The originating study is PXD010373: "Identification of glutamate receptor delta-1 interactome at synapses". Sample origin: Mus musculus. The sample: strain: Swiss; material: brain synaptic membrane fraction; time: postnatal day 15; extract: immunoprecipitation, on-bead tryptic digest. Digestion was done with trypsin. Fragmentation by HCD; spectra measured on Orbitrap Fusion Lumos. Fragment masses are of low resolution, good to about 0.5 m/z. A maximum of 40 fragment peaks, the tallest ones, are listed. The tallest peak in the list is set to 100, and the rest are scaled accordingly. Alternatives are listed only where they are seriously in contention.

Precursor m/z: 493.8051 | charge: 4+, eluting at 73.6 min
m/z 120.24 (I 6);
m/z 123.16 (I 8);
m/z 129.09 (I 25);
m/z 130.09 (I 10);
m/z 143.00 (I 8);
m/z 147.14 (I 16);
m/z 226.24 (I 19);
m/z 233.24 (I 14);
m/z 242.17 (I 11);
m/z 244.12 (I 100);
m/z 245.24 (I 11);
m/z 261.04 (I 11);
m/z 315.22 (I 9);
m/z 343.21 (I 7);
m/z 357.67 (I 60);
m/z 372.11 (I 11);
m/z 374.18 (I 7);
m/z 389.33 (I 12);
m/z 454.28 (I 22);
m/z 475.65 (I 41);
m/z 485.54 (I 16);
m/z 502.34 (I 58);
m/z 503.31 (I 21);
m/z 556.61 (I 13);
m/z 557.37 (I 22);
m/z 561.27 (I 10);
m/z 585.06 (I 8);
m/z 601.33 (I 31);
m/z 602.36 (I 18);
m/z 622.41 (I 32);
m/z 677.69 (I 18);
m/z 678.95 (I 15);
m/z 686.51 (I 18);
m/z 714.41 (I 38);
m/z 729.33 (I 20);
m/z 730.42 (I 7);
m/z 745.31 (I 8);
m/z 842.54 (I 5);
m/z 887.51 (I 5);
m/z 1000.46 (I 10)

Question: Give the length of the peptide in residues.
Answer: Residues: 17.

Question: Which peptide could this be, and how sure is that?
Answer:
1) KLFLVQLQEKALFAVPK - firm

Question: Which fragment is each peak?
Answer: 147.14 is y1; 244.12 is y2; 343.21 is y3; 561.27 is y5; 745.31 is y7; 622.41 is y11++; 686.51 is y12++; 242.17 is b2; 389.33 is b3; 502.34 is b4; 601.33 is b5; 729.33 is b6; 842.54 is b7; 129.09 is y1-H2O; 226.24 is y2-H2O; 120.24 is F immonium; 503.31 is b4 isotope; 730.42 is b6 isotope

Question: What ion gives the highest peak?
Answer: That's y2 at m/z 244.12, in other words the last 2 residues (PK), charge 1+.

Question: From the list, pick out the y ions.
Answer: y1, y2, y3, y5, y7, y11 and y12.

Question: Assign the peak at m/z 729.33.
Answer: m/z 729.33 is identified as b6, representing the first 6 residues (KLFLVQ), charge 1+.